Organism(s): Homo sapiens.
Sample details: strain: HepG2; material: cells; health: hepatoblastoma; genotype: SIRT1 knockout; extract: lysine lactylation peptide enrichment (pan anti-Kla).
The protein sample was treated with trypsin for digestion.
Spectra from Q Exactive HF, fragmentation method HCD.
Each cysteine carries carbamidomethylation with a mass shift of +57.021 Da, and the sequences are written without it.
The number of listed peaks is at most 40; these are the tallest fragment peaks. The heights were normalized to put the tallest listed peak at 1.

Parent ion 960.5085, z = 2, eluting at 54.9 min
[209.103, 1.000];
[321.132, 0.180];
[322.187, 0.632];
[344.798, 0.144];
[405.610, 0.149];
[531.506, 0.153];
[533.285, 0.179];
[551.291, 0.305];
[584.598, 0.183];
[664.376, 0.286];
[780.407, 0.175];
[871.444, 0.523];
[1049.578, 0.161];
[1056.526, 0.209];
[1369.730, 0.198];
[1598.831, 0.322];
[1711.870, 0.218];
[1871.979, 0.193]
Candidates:
1. AHLGTALK(+72.02)ANPFGGASHAK, probability 0.40
2. something unlisted, probability 0.60
Ion assignments:
[209.103, 1.000] = b2;
[321.132, 0.180] = unassigned;
[322.187, 0.632] = b3;
[344.798, 0.144] = unassigned;
[405.610, 0.149] = unassigned;
[531.506, 0.153] = unassigned;
[533.285, 0.179] = b6-18;
[551.291, 0.305] = b6;
[584.598, 0.183] = unassigned;
[664.376, 0.286] = b7;
[780.407, 0.175] = unassigned;
[871.444, 0.523] = y9;
[1049.578, 0.161] = b10;
[1056.526, 0.209] = y11;
[1369.730, 0.198] = y13;
[1598.831, 0.322] = y16;
[1711.870, 0.218] = unassigned;
[1871.979, 0.193] = unassigned